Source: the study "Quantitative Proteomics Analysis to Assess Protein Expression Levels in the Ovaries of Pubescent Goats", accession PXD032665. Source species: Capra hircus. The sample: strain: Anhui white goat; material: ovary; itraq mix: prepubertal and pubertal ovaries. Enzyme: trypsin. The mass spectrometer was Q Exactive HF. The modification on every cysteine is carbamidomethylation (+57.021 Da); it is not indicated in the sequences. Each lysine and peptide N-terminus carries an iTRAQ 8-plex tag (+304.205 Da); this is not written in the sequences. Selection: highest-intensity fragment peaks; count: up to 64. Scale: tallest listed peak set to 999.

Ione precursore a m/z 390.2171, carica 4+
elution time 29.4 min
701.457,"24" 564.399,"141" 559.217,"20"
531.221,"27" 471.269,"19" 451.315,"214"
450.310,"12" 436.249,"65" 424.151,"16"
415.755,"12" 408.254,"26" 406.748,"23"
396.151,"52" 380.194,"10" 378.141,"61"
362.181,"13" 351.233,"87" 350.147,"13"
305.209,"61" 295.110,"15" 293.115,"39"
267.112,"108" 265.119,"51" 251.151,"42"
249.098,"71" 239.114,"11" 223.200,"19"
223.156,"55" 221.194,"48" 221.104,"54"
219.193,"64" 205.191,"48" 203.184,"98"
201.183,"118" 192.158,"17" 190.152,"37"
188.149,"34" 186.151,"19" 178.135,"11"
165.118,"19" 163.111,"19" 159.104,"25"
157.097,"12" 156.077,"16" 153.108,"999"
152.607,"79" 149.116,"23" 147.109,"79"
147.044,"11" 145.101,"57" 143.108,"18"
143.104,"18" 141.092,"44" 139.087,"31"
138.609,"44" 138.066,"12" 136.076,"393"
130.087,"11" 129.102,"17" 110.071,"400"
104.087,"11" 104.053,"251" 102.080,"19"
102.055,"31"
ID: MYEEHLK
Match confidence: 99%
Intensity explained: 42%
Bond coverage: 5 of 6
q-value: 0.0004
Neutral mass: 1556.839 Da
Order not shown by the fragments: Y2-E3
Annotated peaks: 102.055 -> immonium E | 104.053 -> immonium M | 110.071 -> immonium H | 136.076 -> immonium Y | 305.209 -> tag ion | 351.233 -> y3^2+ | 362.181 -> int EHL-H2O | 378.141 -> int EEH-H2O | 380.194 -> int EHL | 396.151 -> int EEH | 406.748 -> y4-H2O^2+ | 408.254 -> a1 | 415.755 -> y4^2+ | 436.249 -> b1 | 451.315 -> y1 | 471.269 -> y5-H2O^2+ | 564.399 -> y2 | 701.457 -> y3